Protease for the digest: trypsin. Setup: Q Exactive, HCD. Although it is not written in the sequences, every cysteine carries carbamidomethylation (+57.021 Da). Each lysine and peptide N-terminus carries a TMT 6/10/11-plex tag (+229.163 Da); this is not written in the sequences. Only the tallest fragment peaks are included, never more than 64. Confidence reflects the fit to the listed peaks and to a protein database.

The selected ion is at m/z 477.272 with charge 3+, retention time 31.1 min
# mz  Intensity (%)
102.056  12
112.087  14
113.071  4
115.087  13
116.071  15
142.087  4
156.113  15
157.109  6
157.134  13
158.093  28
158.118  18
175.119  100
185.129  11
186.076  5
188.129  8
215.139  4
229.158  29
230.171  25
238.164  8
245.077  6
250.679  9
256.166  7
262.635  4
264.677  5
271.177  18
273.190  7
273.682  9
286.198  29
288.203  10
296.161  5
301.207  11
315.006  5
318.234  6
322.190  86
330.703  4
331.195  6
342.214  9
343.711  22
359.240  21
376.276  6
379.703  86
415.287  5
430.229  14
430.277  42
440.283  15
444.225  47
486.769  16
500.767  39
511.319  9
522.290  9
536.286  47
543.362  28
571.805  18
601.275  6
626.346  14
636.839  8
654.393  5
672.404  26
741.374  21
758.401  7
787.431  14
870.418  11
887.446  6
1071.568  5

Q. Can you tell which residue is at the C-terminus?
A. The residue is arginine (R).

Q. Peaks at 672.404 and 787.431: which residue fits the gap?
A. Subtraction gives 115.027, which matches the residue mass of aspartate (D) (115.027).

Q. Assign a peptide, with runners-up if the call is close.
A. ARADDELAALR
ID confidence: 99%

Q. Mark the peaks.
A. {"imm E": 102.06, "imm R-NH3": 112.09, "y1-H2O+": 157.11, "internal LA-CO": 157.13, "y1-NH3+": 158.09, "y1+": 175.12, "internal LA": 185.13, "b2++": 229.16, "cleaved tag": 230.17, "internal DE": 245.08, "b3-NH3++": 256.17, "b3++": 264.68, "y2-NH3+": 271.18, "y2+": 288.20, "b1+": 301.21, "b4++": 322.19, "y3-NH3+": 342.21, "y3+": 359.24, "b5++": 379.70, "y4+": 430.28, "b2-NH3+": 440.28, "b6++": 444.23, "b7++": 500.77, "b3-NH3+": 511.32, "b8++": 536.29, "y5+": 543.36, "b9++": 571.81, "b4-NH3+": 626.35, "y6-H2O+": 654.39, "y6+": 672.40, "b5-NH3+": 741.37, "b5+": 758.40, "y7+": 787.43, "b6-NH3+": 870.42, "b6+": 887.45, "b8+": 1071.57}

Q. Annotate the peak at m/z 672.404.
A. m/z 672.404, ion y6+, the last 6 residues (ELAALR), charge 1+.

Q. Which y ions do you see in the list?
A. y1, y2, y3, y4, y5, y6 and y7.

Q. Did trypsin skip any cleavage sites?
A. Missed sites: 1, after R2.